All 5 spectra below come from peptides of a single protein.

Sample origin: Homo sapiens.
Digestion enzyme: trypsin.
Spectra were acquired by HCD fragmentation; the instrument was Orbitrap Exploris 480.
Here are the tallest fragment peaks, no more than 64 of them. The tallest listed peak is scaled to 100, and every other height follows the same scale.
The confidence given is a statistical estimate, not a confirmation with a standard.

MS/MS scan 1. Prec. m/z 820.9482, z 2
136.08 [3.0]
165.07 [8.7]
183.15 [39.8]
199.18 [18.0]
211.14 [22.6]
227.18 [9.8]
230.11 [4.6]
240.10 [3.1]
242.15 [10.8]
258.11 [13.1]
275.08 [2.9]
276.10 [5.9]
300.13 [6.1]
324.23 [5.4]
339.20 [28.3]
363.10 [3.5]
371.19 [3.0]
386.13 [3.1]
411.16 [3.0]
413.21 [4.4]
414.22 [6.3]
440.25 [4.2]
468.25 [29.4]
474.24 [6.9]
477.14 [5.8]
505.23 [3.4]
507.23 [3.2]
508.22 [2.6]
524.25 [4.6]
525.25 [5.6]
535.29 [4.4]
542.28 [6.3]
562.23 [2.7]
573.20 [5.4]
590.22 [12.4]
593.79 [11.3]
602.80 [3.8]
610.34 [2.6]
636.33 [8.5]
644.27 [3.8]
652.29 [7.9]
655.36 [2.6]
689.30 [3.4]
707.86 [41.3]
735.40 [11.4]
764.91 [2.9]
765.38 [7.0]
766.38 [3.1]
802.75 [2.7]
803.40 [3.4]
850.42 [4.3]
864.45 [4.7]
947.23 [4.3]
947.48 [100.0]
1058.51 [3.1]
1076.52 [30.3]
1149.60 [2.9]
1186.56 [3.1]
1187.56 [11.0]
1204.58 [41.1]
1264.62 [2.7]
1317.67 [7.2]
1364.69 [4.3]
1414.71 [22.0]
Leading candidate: IIPIQEPDVTTTASR
Probability: 0.99
Other contenders: none in contention
Identified fragments: 535.29: y5 | 636.33: y6 | 735.40: y7 | 850.42: y8 | 947.48: y9 | 474.24: y9^2+ | 1076.52: y10 | 1204.58: y11 | 602.80: y11^2+ | 1317.67: y12 | 1414.71: y13 | 707.86: y13^2+ | 227.18: b2 | 324.23: b3 | 1058.51: y10-H2O | 1186.56: y11-H2O | 1187.56: y11-NH3 | 593.79: y11-H2O^2+ | 199.18: a2 | 183.15: IP-CO internal | 211.14: IP internal | 230.11: QE-CO internal | 240.10: QE-H2O internal | 242.15: IQ internal | 258.11: QE internal | 339.20: PIQ internal | 371.19: IQE internal | 468.25: PIQE internal

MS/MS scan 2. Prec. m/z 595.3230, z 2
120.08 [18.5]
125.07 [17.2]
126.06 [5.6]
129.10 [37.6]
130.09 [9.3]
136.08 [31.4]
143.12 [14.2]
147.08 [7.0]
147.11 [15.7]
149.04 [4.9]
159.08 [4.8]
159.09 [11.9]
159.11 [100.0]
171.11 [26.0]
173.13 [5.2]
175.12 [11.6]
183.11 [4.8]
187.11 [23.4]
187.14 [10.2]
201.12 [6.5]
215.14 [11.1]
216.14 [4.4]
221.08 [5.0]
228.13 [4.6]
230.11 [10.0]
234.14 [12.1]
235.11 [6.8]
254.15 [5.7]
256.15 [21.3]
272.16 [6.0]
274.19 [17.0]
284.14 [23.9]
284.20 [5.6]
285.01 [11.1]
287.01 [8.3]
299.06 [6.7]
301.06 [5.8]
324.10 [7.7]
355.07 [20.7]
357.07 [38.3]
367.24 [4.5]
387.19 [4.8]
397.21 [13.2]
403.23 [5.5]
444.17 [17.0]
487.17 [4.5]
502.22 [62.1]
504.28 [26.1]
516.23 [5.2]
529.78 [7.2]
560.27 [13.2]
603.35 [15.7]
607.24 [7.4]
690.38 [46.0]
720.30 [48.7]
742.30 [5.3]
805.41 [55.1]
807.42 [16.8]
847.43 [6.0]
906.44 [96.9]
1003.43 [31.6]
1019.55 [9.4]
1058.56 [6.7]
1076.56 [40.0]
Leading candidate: LGLTDSVTEVR
Probability: 0.99
Other contenders: none in contention
Identified fragments: 175.12: y1 | 274.19: y2 | 403.23: y3 | 504.28: y4 | 603.35: y5 | 690.38: y6 | 805.41: y7 | 1019.55: y9 | 1076.56: y10 | 171.11: b2 | 284.20: b3 | 1058.56: y10-H2O | 529.78: y10-H2O^2+ | 367.24: b4-H2O | 143.12: a2 | 254.15: GLT-H2O internal | 272.16: GLT internal | 387.19: GLTD internal

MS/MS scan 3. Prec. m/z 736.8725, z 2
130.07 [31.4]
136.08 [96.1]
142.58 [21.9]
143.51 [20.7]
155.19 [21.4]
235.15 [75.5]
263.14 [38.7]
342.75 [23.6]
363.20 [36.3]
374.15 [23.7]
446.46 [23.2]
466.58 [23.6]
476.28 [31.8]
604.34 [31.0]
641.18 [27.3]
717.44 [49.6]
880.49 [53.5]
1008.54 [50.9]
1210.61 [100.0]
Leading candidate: VYSDQYLQISTR
Probability: 0.99
Other contenders: none in contention
Identified fragments: 363.20: y3 | 476.28: y4 | 604.34: y5 | 717.44: y6 | 880.49: y7 | 1008.54: y8 | 1210.61: y10 | 263.14: b2 | 235.15: a2 | 136.08: Y immonium

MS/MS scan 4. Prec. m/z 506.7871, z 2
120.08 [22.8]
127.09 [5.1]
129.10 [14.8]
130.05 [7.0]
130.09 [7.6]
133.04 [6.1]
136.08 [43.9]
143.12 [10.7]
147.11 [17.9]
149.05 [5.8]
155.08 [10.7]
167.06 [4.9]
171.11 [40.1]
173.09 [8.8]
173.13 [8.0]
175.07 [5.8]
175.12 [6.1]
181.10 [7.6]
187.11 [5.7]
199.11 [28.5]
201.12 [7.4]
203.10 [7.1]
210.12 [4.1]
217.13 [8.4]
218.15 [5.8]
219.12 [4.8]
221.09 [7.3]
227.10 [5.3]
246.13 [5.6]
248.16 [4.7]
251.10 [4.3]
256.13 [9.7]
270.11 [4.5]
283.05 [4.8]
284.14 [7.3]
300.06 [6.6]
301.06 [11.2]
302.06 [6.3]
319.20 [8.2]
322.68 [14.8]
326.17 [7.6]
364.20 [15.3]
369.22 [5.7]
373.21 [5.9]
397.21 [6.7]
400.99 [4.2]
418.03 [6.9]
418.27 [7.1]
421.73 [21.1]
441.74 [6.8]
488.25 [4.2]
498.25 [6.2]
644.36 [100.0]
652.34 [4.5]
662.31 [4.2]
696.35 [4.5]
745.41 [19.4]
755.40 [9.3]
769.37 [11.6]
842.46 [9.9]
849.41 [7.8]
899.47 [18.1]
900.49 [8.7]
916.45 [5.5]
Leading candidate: LGPTPEVATK
Probability: 0.99
Other contenders: none in contention
Identified fragments: 147.11: y1 | 248.16: y2 | 319.20: y3 | 418.27: y4 | 644.36: y6 | 322.68: y6^2+ | 745.41: y7 | 373.21: y7^2+ | 842.46: y8 | 421.73: y8^2+ | 899.47: y9 | 171.11: b2 | 369.22: b4 | 129.10: y1-H2O | 130.09: y1-NH3 | 364.20: y7-H2O^2+ | 143.12: a2 | 127.09: GP-CO internal | 155.08: GP internal | 173.09: AT internal | 181.10: PT-H2O internal | 199.11: PT internal | 227.10: PE internal | 256.13: GPT internal | 326.17: PEV internal | 397.21: PEVA internal | 498.25: PEVAT internal

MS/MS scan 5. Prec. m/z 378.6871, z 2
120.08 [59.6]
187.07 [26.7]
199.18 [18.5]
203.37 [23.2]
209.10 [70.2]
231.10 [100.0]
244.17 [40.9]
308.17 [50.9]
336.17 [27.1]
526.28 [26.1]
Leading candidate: AHVAFPD
Probability: 0.90
Other contenders: none in contention
Identified fragments: 231.10: y2 | 209.10: b2 | 308.17: b3 | 526.28: b5 | 120.08: F immonium

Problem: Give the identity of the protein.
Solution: Sucrase-isomaltase, intestinal (SI, P14410).